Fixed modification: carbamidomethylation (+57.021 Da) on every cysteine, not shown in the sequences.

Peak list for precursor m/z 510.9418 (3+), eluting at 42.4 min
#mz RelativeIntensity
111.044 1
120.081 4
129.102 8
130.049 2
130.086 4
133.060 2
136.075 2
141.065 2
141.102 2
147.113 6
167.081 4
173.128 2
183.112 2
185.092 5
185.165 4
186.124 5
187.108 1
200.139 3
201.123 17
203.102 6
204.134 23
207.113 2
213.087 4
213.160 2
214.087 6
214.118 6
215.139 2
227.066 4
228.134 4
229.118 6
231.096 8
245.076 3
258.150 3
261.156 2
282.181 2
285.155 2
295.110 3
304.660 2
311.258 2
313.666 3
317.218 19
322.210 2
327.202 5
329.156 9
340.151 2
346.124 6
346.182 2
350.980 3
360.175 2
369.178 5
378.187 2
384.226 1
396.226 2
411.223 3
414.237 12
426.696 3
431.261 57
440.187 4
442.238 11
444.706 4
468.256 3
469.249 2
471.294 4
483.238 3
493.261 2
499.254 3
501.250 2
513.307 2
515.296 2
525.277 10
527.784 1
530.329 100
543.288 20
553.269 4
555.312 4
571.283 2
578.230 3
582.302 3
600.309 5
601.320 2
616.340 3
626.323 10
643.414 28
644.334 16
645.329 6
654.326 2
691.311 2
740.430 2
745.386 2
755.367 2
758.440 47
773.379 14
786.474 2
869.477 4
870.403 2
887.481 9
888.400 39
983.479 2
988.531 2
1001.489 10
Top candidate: GDRLTTEDLVNLGK - 99%
Modified residues: none
Elemental formula: C64H111N19O24
Calculated monoisotopic mass: 1529.8049 Da
Precursor error: -0.9 ppm
Intensity explained: 83%
Measured neutral mass: 1529.804 Da
Order not shown by the fragments: G1-R3
Ion assignments: 129.102 = y1-H2O | 130.086 = y1-NH3 | 147.113 = y1 | 185.092 = TT-H2O internal | 185.165 = LV-CO internal | 186.124 = y2-H2O | 187.108 = y2-NH3 | 200.139 = NL-CO internal | 201.123 = DL-CO internal | 203.102 = TT internal | 204.134 = y2 | 213.087 = TE-H2O internal | 213.160 = LV internal | 214.118 = VN internal | 215.139 = LT internal | 227.066 = ED-H2O internal | 228.134 = NL internal | 229.118 = DL internal | 231.096 = TE internal | 245.076 = ED internal | 285.155 = NLG internal | 313.666 = b6-H2O 2+ | 317.218 = y3 | 322.210 = y6 2+ | 327.202 = LVN internal | 329.156 = b3 | 346.124 = TED internal | 378.187 = b7-H2O 2+ | 384.226 = VNLG internal | 414.237 = y4-NH3 | 431.261 = y4 | 442.238 = b4 | 444.706 = b8 2+ | 501.250 = b9 2+ | 513.307 = y5-NH3 | 515.296 = a5 | 525.277 = b5-H2O | 530.329 = y5 | 543.288 = b5 | 616.340 = a6 | 626.323 = b6-H2O | 643.414 = y6 | 644.334 = b6 | 740.430 = y7-H2O | 745.386 = a7 | 755.367 = b7-H2O | 758.440 = y7 | 773.379 = b7 | 869.477 = y8-H2O | 887.481 = y8 | 888.400 = b8 | 983.479 = b9-H2O | 988.531 = y9 | 1001.489 = b9

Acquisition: Species of origin: Homo sapiens. Precursor fragmentation: HCD.